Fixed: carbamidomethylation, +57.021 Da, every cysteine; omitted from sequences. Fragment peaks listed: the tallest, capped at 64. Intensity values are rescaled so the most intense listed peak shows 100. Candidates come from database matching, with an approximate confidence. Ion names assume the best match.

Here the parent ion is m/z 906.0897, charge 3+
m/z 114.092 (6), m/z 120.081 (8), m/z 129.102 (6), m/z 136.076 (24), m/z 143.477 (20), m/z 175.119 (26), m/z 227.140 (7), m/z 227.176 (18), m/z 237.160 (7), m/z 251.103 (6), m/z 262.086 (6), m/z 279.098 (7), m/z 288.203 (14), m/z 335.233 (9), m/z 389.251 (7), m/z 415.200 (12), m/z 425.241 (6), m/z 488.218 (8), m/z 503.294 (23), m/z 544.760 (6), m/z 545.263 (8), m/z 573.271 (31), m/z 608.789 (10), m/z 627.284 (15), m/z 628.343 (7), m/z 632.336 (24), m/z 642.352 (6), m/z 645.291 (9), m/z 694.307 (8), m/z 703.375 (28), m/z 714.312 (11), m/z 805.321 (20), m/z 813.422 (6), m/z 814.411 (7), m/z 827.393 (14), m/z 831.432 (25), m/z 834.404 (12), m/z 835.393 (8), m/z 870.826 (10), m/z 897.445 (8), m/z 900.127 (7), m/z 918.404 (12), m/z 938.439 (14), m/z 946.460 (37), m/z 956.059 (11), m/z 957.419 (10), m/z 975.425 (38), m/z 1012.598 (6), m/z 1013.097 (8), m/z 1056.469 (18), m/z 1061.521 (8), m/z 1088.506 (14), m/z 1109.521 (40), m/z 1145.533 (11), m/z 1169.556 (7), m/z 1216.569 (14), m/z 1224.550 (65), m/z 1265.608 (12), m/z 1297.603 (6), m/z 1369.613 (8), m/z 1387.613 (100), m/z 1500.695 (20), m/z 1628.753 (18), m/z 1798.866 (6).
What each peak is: y1 +R at 175.119 | y2 +L at 288.203 | y3 +T at 389.251 | y4 +N at 503.294 | y5 +E at 632.336 | y6 +A at 703.375 | y7 +Q at 831.432 | y8 +D at 946.460 | y9 +Y at 1109.521 | y10 +D at 1224.550 | y11 +Y at 1387.613 | y11^2 at 694.307 | y12 +I at 1500.695 | y14 +GA at 1628.753 | y16 +GI at 1798.866 | b3 +(ac)-VLC at 415.200 | b5 +TE at 645.291 | b6 +C at 805.321 | b7 +I at 918.404 | b8 +G at 975.425 | b9 +I at 1088.506 | b10 +G at 1145.533 | b11 +A at 1216.569 | y7-18 at 813.422 | y7-17 at 814.411 | y11-18 at 1369.613 | b2-18 at 237.160 | b5-18 at 627.284 | b8-18 at 957.419 | a1 at 114.092 | a2 at 227.176 | int. YD-28 at 251.103 | int. CT at 262.086 | int. YD at 279.098 | imm(Y) at 136.076
Best candidate: (ac)-VLCTECIGIGAIYDYDQAENTLR
Chance of being right: 60%

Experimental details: The sample derives from Caenorhabditis elegans. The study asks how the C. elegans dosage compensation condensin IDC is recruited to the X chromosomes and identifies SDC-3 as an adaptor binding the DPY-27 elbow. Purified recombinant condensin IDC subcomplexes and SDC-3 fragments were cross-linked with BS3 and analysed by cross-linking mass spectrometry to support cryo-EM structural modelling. Recorded for this sample: treatment: BS3 cross-linking; dose: 0.5 mM BS3; extract: in-gel trypsin digest of cross-linked bands. Cleavage enzyme: trypsin. The mass spectrometer was Orbitrap Ascend.